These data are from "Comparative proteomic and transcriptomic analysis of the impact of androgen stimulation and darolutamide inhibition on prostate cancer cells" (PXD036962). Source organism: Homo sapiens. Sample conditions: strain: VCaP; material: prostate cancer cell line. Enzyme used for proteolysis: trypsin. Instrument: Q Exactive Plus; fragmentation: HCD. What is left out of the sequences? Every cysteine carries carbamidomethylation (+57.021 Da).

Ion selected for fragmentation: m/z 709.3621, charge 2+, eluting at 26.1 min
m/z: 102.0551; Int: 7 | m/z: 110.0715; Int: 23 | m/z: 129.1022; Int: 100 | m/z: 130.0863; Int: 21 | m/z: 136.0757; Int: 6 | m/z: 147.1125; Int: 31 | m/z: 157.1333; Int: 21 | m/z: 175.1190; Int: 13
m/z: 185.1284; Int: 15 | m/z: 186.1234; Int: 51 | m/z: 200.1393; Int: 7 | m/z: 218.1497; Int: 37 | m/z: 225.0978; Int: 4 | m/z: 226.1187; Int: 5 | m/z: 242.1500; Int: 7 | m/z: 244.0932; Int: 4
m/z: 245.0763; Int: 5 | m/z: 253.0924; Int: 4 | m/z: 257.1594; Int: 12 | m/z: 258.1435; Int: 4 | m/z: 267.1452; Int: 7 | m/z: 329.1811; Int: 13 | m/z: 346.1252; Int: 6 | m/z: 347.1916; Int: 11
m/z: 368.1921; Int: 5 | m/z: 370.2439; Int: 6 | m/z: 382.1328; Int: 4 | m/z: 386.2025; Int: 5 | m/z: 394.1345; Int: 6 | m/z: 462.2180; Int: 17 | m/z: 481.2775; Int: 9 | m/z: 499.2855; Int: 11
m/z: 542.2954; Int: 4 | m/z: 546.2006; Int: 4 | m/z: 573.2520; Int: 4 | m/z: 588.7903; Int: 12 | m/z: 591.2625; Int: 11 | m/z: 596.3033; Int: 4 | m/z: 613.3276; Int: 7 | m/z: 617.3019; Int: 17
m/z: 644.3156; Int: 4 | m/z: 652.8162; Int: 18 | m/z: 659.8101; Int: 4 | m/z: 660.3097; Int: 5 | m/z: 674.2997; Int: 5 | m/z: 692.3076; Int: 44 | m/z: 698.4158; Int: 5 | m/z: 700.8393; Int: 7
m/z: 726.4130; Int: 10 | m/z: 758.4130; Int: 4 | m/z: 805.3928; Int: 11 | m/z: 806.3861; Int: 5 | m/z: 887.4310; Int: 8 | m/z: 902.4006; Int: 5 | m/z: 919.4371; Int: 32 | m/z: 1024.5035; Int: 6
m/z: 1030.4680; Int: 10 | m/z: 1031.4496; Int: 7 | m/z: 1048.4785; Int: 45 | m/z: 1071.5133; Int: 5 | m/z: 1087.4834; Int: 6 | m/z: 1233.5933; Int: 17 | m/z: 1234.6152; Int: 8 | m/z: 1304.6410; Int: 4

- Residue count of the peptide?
  It has 13 residues.

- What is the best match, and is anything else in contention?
  LAGKENITEDEAK
Confidence: 99%
Close rivals: -

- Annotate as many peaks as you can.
  147.1125: y1 | 218.1497: y2 | 347.1916: y3 | 462.2180: y4 | 591.2625: y5 | 692.3076: y6 | 805.3928: y7 | 919.4371: y8 | 1048.4785: y9 | 588.7903: y10 2+ | 1233.5933: y11 | 617.3019: y11 2+ | 1304.6410: y12 | 652.8162: y12 2+ | 185.1284: b2 | 242.1500: b3 | 370.2439: b4 | 499.2855: b5 | 613.3276: b6 | 726.4130: b7 | 129.1022: y1-H2O | 130.0863: y1-NH3 | 200.1393: y2-H2O | 329.1811: y3-H2O | 573.2520: y5-H2O | 674.2997: y6-H2O | 902.4006: y8-NH3 | 1030.4680: y9-H2O | 1031.4496: y9-NH3 | 481.2775: b5-H2O | 596.3033: b6-NH3 | 157.1333: a2 | 698.4158: a7 | 186.1234: internal GK | 244.0932: internal EN | 245.0763: internal ED | 257.1594: internal AGK | 258.1435: internal KE | 346.1252: internal TED | 386.2025: internal AGKE | 102.0551: immonium E

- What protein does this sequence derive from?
  BRO1 domain-containing protein BROX (BROX, Q5VW32), residues 129 to 141.

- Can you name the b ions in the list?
  b2, b3, b4, b5, b6 and b7.